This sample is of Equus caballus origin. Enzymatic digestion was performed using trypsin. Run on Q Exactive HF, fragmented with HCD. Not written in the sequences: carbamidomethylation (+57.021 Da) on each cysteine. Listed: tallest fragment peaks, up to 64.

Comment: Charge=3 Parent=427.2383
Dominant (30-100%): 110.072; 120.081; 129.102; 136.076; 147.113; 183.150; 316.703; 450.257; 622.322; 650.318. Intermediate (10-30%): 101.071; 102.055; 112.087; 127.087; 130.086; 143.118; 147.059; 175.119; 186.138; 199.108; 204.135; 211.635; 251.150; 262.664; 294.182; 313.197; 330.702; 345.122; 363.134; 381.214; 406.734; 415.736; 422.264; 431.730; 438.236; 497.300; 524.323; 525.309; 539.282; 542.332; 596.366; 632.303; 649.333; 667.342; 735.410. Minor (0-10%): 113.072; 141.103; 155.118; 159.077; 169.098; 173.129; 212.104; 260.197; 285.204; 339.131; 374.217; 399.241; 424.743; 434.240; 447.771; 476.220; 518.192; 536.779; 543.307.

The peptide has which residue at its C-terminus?
Lysine, i.e. K.

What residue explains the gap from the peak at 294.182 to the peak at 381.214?
Subtraction gives 87.032, which matches the residue mass of serine (S) (87.032).

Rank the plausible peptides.
KIVNSAQTGSFK
Confidence: very strong
Other candidates: -

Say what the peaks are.
101.071 [immonium Q] | 120.081 [immonium F] | 129.102 [y1-H2O+] | 130.086 [y1-NH3+] | 147.113 [y1+] | 262.664 [b5-H2O++] | 294.182 [y2+] | 381.214 [y3+] | 438.236 [y4+] | 524.323 [b5-H2O+] | 525.309 [b5-NH3+] | 539.282 [y5+] | 542.332 [b5+] | 649.333 [y6-H2O+] | 650.318 [y6-NH3+] | 667.342 [y6+]